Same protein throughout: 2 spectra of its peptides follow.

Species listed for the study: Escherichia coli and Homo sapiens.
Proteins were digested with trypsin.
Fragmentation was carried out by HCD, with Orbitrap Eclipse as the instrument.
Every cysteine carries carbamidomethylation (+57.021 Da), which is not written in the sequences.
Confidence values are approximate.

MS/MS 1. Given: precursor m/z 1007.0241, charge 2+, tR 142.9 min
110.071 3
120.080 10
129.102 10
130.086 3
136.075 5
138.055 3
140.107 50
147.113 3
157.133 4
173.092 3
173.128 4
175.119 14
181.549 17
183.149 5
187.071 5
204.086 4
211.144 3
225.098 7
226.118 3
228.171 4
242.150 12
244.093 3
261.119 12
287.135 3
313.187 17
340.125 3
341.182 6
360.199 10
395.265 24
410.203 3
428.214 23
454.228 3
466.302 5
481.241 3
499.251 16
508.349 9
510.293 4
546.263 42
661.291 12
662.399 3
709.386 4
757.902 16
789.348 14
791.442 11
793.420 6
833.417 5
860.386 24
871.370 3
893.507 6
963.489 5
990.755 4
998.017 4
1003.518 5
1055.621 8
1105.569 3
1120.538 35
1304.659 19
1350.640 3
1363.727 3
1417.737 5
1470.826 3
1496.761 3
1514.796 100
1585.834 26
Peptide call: DAGK(+56.03)APLK(+56.03)IFAQDGEGQR
Conf.: probable
Assigned peaks:
120.080 → imm F
175.119 → y(1)
183.149 → int(PL-CO)
187.071 → b(2)
211.144 → int(PL)
242.150 → int(GK(+56.03))
244.093 → b(3)
313.187 → int(AGK(+56.03))
360.199 → y(3)
395.265 → int(PLK(+56.03))
410.203 → b(4)-H2O
428.214 → b(4)
466.302 → int(K(+56.03)APL)
481.241 → b(5)-H2O
499.251 → b(5)
508.349 → int(PLK(+56.03)I)
546.263 → y(5)
661.291 → y(6)
709.386 → b(7)
757.902 → y(13)++
789.348 → y(7)
793.420 → y(14)++
860.386 → y(8)
893.507 → b(8)
998.017 → precursor-H2O++
1120.538 → y(10)
1304.659 → y(11)
1417.737 → y(12)
1514.796 → y(13)
1585.834 → y(14)

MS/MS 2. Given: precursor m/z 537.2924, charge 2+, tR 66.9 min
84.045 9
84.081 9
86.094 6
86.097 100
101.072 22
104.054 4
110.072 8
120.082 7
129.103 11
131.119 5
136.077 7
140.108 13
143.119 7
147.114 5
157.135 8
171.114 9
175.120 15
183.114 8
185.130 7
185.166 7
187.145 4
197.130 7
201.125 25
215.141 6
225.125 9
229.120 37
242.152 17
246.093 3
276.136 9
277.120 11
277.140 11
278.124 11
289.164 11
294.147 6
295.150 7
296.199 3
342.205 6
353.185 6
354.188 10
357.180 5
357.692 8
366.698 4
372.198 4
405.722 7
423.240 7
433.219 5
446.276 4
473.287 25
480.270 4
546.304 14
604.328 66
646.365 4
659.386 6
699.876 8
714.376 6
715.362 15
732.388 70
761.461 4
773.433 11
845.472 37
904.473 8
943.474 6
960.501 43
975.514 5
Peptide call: IDIQMK(+56.03)NR
Conf.: probable
Assigned peaks:
84.045 → imm Q-NH3
86.097 → imm L/I
101.072 → imm Q
104.054 → imm M
175.120 → y(1)
201.125 → a(2)
229.120 → b(2)
242.152 → int(IQ)
289.164 → y(2)
342.205 → b(3)
357.180 → int(DIQ)
366.698 → y(5)++
423.240 → y(6)++
473.287 → y(3)
604.328 → y(4)
715.362 → y(5)-NH3
732.388 → y(5)
845.472 → y(6)
943.474 → y(7)-NH3
960.501 → y(7)

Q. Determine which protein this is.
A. Filamin-B (FLNB, O75369, Homo sapiens).